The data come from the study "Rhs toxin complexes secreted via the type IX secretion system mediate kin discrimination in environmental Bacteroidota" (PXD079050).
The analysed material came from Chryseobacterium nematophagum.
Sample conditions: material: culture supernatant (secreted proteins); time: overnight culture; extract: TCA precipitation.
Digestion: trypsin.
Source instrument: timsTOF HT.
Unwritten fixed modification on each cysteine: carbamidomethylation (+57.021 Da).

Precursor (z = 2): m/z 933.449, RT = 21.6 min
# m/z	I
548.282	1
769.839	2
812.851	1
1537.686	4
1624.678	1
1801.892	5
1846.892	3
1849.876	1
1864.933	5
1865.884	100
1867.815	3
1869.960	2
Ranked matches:
#1 LKSPATM(ox)GADCAVGTSQR	low
Annotated peaks: 548.282 -> y5 | 812.851 -> y16 2+ | 1537.686 -> y15 | 1624.678 -> y16 | 1865.884 -> p